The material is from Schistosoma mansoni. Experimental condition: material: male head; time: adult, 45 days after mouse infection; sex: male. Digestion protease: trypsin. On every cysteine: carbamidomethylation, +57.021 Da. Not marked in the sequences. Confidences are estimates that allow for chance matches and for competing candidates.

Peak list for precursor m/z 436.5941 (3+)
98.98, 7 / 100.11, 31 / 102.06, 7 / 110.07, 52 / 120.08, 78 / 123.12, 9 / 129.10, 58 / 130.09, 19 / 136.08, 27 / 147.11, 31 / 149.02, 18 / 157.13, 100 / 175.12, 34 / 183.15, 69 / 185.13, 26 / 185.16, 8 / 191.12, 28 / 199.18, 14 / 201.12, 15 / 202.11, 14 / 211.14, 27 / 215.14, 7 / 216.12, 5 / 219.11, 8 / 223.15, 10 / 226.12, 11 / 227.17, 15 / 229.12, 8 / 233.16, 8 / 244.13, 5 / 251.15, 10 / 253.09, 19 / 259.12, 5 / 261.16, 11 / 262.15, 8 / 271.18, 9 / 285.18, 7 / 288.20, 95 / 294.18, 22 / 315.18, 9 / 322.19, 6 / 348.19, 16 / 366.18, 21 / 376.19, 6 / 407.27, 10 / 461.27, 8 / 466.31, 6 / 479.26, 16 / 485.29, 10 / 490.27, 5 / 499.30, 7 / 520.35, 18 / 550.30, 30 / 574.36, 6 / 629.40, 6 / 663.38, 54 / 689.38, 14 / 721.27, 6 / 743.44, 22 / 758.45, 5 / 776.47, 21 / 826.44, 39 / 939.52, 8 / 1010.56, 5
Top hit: AILALHDLISNK
Est. probability: 0.99
Alternatives: nothing close
Mods: none | Calculated monoisotopic mass: 1306.7609 Da | Explained intensity: 34% | Backbone bonds with an ion: 10 of 11 | Order not fixed by the main ion series: A1-I2
Peak identities: 110.07 -> imm H; 129.10 -> y(1)-H2O; 130.09 -> y(1)-NH3; 147.11 -> y(1); 157.13 -> a(2); 185.13 -> b(2); 244.13 -> y(2)-NH3; 261.16 -> y(2); 322.19 -> int(ALH); 348.19 -> y(3); 366.18 -> int(LHD); 461.27 -> y(4); 479.26 -> int(LHDL); 574.36 -> y(5); 689.38 -> y(6); 826.44 -> y(7); 939.52 -> y(8); 1010.56 -> y(9)